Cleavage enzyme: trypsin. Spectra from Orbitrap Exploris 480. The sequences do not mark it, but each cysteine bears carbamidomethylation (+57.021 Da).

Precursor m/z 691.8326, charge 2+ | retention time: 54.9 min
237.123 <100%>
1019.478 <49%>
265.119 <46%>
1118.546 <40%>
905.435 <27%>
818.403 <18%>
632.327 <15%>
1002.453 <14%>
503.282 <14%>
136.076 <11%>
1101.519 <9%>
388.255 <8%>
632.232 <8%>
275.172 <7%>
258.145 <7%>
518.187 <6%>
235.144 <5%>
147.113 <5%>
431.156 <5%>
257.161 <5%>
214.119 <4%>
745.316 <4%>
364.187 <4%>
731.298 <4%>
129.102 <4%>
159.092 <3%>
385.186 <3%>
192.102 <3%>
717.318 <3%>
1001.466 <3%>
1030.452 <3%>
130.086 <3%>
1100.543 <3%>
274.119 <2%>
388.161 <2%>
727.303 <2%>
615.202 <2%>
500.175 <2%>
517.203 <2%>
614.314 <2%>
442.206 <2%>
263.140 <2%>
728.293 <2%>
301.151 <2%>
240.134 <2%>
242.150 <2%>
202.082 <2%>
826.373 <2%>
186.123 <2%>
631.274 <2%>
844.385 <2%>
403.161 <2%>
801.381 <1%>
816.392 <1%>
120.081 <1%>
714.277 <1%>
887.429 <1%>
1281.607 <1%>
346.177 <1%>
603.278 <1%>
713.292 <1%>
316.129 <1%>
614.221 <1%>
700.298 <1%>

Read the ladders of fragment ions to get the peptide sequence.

Precursor neutral mass is 1381.651 Da (m/z 691.8326, charge state 2+).

Start at 19.018 (water plus a proton) and follow the y series from the C-terminus:
y1 147.113: +128.095 = K
y2 275.172: +128.059 = Q
y3 388.255: +113.083 = L/I
y4 503.282: +115.027 = D
y5 632.327: +129.045 = E
y6 818.403: +186.076 = W
y7 905.435: +87.032 = S
y8 1019.478: +114.043 = N
y9 1118.546: +99.068 = V
y10 1281.607: +163.061 = Y
Remaining mass between the last y ion and MH+: 101.05 = T

b series, read from the N-terminus, beginning at a proton (1.007):
b2 265.119: +264.112 = a mass that would fit T + Y
b3 364.187: +99.068 = V

TYVNSWEDIQK matches; calculated mass 1381.651 Da. The masses do not tell L from I, so that choice is not read from the ladders.

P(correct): 0.99
Fragment matches: 147.113 -> y1+ | 275.172 -> y2+ | 388.255 -> y3+ | 503.282 -> y4+ | 632.327 -> y5+ | 818.403 -> y6+ | 905.435 -> y7+ | 1019.478 -> y8+ | 1118.546 -> y9+ | 1281.607 -> y10+ | 265.119 -> b2+ | 364.187 -> b3+ | 129.102 -> y1-H2O+ | 130.086 -> y1-NH3+ | 257.161 -> y2-H2O+ | 258.145 -> y2-NH3+ | 614.314 -> y5-H2O+ | 801.381 -> y6-NH3+ | 887.429 -> y7-H2O+ | 1001.466 -> y8-H2O+ | 1002.453 -> y8-NH3+ | 1100.543 -> y9-H2O+ | 1101.519 -> y9-NH3+ | 346.177 -> b3-H2O+ | 237.123 -> a2+ | 186.123 -> int VN-CO | 202.082 -> int NS | 214.119 -> int VN | 235.144 -> int YV-CO | 242.150 -> int IQ | 263.140 -> int YV | 274.119 -> int SW | 301.151 -> int VNS | 316.129 -> int WE | 388.161 -> int NSW | 403.161 -> int SWE | 431.156 -> int WED | 517.203 -> int NSWE | 518.187 -> int SWED | 136.076 -> imm(Y) | 159.092 -> imm(W)